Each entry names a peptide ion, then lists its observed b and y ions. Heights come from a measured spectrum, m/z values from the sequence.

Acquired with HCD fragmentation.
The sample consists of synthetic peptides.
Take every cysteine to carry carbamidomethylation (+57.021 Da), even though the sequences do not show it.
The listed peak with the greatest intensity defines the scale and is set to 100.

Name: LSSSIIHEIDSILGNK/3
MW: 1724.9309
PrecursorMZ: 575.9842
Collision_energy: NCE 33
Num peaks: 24
147.113 30 y1
201.123 56 b2
261.156 23 y2
288.155 22 b3
318.177 66 y3
375.187 16 b4
431.261 53 y4
544.345 4 y5
563.299 90 y10^2+
619.841 29 y11^2+
631.377 31 y6
676.383 13 y12^2+
719.899 18 y13^2+
746.404 33 y7
763.415 55 y14^2+
806.931 84 y15^2+
859.488 49 y8
867.457 14 b8
988.531 72 y9
1095.568 6 b10
1125.590 100 y10
1182.600 12 b11
1238.674 31 y11
1295.684 9 b12

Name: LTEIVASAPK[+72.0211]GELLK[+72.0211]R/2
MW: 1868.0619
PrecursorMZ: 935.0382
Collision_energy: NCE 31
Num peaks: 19
175.119 100 y1
215.139 31 b2
344.182 43 b3
457.266 18 b4
542.822 1 y8^2+
556.334 17 b5
578.340 3 y9^2+
601.403 1 y4
714.403 5 b7
730.446 8 y5
787.467 5 y6
987.583 5 y7
1084.636 83 y8
1139.631 2 b11
1155.673 23 y9
1242.705 29 y10
1313.742 23 y11
1412.811 19 y12
1525.895 3 y13

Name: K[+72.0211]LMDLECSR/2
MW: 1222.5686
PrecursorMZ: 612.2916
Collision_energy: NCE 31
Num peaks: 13
175.119 81 y1
262.151 13 y2
314.207 100 b2
337.183 4 b5^2+
445.248 43 b3
512.234 2 y8^2+
551.224 1 y4
560.275 19 b4
664.308 5 y5
673.359 1 b5
802.401 9 b6
910.376 1 y7
1049.464 1 b8

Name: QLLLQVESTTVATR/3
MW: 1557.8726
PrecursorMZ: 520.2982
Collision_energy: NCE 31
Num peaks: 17
175.119 83 y1
223.640 4 y4^2+
242.150 74 b2
276.167 24 y2
324.687 1 y6^2+
347.204 100 y3
355.234 50 b3
446.272 99 y4
468.318 48 b4
547.320 90 y5
596.377 21 b5
648.367 28 y6
695.445 5 b6
735.400 97 y7
824.488 7 b7
864.442 35 y8
963.511 13 y9

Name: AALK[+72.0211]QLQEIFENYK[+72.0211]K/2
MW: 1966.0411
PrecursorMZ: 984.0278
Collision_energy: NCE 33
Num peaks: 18
143.081 21 b2
147.113 36 y1
256.166 44 b3
347.229 100 y2
413.245 17 b7^2+
456.282 57 b4
510.292 50 y3
584.340 29 b5
624.335 62 y4
697.424 17 b6
753.378 50 y5
900.446 73 y6
954.525 14 b8
1013.530 36 y7
1142.573 41 y8
1270.631 32 y9
1383.715 39 y10
1511.774 17 y11

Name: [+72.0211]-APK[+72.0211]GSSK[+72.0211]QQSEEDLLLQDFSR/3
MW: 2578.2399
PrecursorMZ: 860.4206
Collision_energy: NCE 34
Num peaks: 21
144.066 6 b1
175.119 32 y1
241.118 4 b2
262.151 13 y2
383.198 3 y6^2+
409.219 35 y3
441.234 5 b3
498.256 5 b4
524.246 40 y4
585.288 5 b5
652.305 60 y5
765.389 100 y6
854.413 4 y14^2+
878.473 63 y7
991.557 25 y8
1106.584 32 y9
1218.598 5 y20^2+
1235.627 26 y10
1364.669 16 y11
1451.701 19 y12
1579.760 4 y13

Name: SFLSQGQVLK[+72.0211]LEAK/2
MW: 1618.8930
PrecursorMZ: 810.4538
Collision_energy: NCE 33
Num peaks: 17
147.113 13 y1
218.150 29 y2
235.108 100 b2
347.193 17 y3
348.192 26 b3
460.277 36 y4
563.282 2 b5
660.393 41 y5
773.477 48 y6
847.431 2 b8
872.545 34 y7
1000.604 13 y8
1057.625 80 y9
1185.684 18 y10
1272.716 54 y11
1273.715 27 b11
1385.800 10 y12